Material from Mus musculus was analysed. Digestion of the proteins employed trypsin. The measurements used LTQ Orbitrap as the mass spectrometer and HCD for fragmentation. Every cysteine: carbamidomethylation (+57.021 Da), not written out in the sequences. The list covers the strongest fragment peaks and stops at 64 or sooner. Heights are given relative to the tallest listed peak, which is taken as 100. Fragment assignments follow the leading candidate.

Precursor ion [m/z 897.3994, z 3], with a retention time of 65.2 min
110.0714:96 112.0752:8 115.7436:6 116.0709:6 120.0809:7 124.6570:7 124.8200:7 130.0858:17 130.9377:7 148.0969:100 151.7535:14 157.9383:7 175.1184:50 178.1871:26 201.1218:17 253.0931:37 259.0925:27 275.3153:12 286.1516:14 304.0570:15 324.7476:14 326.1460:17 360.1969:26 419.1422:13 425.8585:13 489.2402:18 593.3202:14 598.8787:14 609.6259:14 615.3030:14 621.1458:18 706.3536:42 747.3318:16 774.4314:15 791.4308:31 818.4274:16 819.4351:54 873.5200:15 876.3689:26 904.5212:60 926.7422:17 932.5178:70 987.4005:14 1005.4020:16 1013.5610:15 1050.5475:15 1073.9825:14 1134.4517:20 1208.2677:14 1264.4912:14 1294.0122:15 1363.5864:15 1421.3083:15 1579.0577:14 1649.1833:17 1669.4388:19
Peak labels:
m/z 175.1184: y1 +R
m/z 360.1969: y3 +GQ
m/z 489.2402: y4 +E
m/z 747.3318: y6 +EE
m/z 876.3689: y7 +E
m/z 1005.4020: y8 +E
m/z 1134.4517: y9 +E
m/z 201.1218: b2 +VT
m/z 706.3536: b6
m/z 819.4351: b7 +L
m/z 932.5178: b8 +I
m/z 286.1516: y2-17
m/z 987.4005: y8-18
m/z 904.5212: a8
m/z 110.0714: imm H
m/z 120.0809: imm F
Candidate: VTSFRDLIHDQDEEEEEEEGQR
Match probability: 99%
Mods: none | Formula: C110H168N32O47 | Calculated mass: 2689.1740 Da | Mass error: +0.9 ppm | Matched intensity: 44% | Backbone bonds with an ion: 11 of 21 | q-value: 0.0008 | Protein: NSFL1 cofactor p47 (Nsfl1c, Q9CZ44) | Residues: 72-93 | Organism: Mus musculus | Neutral mass: 2689.176 Da